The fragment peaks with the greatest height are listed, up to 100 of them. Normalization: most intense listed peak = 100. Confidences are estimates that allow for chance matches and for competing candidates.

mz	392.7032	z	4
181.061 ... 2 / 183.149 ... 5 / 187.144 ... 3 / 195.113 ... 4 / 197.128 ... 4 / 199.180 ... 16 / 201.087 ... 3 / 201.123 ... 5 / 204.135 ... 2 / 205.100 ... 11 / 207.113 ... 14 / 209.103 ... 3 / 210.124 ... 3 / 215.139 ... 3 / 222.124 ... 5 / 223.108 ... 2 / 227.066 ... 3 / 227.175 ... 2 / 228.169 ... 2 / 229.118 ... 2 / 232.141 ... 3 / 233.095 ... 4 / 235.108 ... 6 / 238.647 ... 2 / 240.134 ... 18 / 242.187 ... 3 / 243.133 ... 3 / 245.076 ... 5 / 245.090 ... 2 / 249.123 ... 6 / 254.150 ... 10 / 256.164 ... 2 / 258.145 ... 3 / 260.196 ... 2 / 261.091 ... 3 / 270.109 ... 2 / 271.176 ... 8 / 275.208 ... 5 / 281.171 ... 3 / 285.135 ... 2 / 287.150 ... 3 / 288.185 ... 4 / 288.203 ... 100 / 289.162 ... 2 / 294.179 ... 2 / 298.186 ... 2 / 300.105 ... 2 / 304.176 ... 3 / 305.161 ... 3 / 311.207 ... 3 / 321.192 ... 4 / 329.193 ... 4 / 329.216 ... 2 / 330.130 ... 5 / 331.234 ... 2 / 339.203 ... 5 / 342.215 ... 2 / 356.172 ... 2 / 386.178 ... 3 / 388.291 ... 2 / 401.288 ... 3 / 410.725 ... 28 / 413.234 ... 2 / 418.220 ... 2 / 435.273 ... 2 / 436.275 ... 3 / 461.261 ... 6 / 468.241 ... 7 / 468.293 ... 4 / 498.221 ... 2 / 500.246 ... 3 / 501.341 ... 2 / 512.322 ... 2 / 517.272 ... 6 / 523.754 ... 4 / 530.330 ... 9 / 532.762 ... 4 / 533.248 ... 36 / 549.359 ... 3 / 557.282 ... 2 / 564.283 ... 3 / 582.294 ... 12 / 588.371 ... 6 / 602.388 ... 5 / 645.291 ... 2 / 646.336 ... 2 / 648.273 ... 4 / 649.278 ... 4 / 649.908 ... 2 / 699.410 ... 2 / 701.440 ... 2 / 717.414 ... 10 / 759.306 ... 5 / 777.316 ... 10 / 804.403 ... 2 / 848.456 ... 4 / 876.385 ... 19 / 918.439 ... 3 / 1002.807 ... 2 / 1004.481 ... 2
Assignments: 288.203 = y2 +IR, 517.272 = y4 +ND, 410.725 = y6^2 +FR, 468.241 = y7^2 +D, 532.762 = y8^2 +E, 582.294 = y9^2 +V, 646.336 = y10^2 +K, 271.176 = y2-NH3, 500.246 = y4-NH3, 918.439 = y7-NH3, 523.754 = y8-H2O^2, 249.123 = a2, 386.178 = RND internal, 418.220 = FRN internal, 533.248 = DFRN internal
What it could be: {"FEKVEDFRNDIR": "firm, 99%"}
Calculated mass: 1566.7791 Da; Error: +3.0 ppm; Intensity explained: 39%; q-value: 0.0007; Taxon: Chlorobaculum tepidum; Stretches of unproven order: F1-E2, F7-R8, N9-D10, I11-R12
Probable second peptide in the scan: LLTMEAELKK (3+, m/z 392.56): 227.175 = b2, 275.208 = y2, 388.291 = y3, 588.371 = y5, 717.414 = y6, 848.456 = y7

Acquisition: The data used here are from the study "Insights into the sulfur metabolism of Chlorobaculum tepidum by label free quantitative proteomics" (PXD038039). Species: Chlorobaculum tepidum TLS. The protease used was trypsin. Precursor fragmentation: HCD.